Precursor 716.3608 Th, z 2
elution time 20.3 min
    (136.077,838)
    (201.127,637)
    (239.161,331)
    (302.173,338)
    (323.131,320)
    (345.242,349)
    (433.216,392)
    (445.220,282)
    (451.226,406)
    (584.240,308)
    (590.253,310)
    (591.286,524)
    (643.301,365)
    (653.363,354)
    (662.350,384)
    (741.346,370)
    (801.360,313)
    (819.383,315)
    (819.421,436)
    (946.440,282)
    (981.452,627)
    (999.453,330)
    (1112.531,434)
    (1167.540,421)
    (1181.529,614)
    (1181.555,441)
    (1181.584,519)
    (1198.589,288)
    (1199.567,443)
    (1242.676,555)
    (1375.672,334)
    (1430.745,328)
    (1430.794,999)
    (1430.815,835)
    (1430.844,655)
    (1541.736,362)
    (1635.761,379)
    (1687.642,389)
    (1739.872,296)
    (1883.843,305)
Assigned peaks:
591.286	b5
999.453	b9
1112.531	b10 +L
1199.567	b11 +S
302.173	y3-H2O
981.452	b9-H2O
1181.555	b11-H2O
136.077	immonium Y
Putative peptide: NNKYAASSYLSLT [90%]
Modifications: none
Molecular formula: C63H98N16O22
Monoisotopic mass: 1430.7042 Da
Measured neutral mass: 1430.707 Da
Residues the ladder does not order: N1-A5, A6-Y9, L12-T13

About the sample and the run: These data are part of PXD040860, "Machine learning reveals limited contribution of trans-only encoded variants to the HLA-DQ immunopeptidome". Biological source: Homo sapiens. Experimental condition: run type: fraction series; strain: IHW09031; material: HLA-homozygous B lymphoblastoid cells; medium: RPMI with 15% fetal bovine serum and sodium pyruvate; extract: HLA-DQ-bound peptides (SPVL3 antibody affinity eluate); fraction: RP-HPLC fraction 21. No protease was used to prepare these peptides. The mass spectrometer used for acquisition was TripleTOF 5600.